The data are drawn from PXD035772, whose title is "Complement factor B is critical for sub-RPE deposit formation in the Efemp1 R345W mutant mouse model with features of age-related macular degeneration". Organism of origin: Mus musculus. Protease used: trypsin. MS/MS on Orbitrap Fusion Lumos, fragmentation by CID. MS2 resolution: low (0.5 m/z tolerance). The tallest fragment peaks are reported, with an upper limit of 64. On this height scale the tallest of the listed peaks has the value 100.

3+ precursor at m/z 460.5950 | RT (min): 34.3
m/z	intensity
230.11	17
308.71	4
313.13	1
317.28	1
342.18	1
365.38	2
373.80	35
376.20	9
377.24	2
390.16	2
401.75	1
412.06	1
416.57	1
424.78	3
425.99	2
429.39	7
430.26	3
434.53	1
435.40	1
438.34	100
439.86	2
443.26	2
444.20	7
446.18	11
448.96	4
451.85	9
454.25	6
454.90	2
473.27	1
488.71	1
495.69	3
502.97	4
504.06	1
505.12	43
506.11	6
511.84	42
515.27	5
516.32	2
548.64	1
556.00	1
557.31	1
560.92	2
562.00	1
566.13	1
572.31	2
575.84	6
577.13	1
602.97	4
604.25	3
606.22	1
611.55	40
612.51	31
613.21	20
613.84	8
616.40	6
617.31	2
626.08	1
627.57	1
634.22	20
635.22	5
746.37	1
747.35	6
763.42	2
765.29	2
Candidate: [TMT6plex]-C[Carbamidomethyl]DELTRK[TMT6plex]
ID confidence: confident, 98%
Mods: a TMT 6/10/11-plex tag on the N-terminus, carbamidomethylation on C1 and a TMT 6/10/11-plex tag on K7; Molecular formula: C52[13C]8H104N14[15N]2O18S; Theoretical neutral mass: 1378.7644 Da; Error: -0.9 ppm; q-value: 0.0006; Source protein: Probable ATP-dependent RNA helicase DDX5 (Ddx5, Q61656); Position in protein: 354-360; Protein's organism: Mus musculus; Precursor neutral mass: 1378.763 Da; Order not shown by the fragments: none
Ion assignments: y4++ (373.80); y1 (376.20); y1 M+1 (377.24); b5++ (424.78); y5++ (438.34); y6++ (495.69); b6++ (502.97); b2 (505.12); b2 M+1 (506.11); y2-NH3 (515.27); y2-NH3 M+1 (516.32); b3 (634.22); b3 M+1 (635.22); b4 (747.35)